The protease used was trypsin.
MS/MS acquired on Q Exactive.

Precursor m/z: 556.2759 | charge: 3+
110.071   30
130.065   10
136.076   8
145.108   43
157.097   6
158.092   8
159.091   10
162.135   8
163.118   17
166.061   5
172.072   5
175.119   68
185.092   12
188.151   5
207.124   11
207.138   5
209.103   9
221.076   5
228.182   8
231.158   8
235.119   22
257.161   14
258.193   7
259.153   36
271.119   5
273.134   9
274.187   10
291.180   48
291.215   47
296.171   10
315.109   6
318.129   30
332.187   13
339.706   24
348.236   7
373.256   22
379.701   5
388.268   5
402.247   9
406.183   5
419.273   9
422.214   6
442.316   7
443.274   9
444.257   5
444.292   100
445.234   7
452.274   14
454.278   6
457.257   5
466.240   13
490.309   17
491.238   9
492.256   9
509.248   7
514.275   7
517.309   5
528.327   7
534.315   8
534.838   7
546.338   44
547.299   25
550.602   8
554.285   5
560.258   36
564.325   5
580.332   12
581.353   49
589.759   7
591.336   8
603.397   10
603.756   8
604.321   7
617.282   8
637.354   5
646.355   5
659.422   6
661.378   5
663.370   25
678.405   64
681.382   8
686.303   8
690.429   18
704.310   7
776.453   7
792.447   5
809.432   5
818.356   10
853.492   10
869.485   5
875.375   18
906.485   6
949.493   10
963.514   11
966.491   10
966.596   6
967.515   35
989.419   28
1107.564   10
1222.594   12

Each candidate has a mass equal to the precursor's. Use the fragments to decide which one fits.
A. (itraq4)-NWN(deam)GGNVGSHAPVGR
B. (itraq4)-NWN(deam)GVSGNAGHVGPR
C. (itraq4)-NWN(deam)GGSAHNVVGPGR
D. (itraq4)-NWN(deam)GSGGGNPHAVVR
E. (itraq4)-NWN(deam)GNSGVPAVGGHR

Answer: D

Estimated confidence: 99%
Peak identities:
175.119: y1
274.187: y2
373.256: y3
444.292: y4
581.353: y5
291.180: y5²⁺
678.405: y6
339.706: y6²⁺
792.447: y7
906.485: y9
963.514: y10
1107.564: y12
554.285: y12²⁺
1222.594: y13
259.153: b1
445.234: b2
560.258: b3
617.282: b4
704.310: b5
818.356: b7
875.375: b8
989.419: b9
158.092: y1-NH3
257.161: y2-NH3
564.325: y5-NH3
661.378: y6-NH3
686.303: b5-H2O
603.756: b11-NH3²⁺
231.158: a1
550.602: prec-NH3³⁺
172.072: internal-GN
207.124: internal-PH-CO
209.103: internal-HA
235.119: internal-PH
406.183: internal-GNPH
110.071: imm(H)
159.091: imm(W)
145.108: intact tag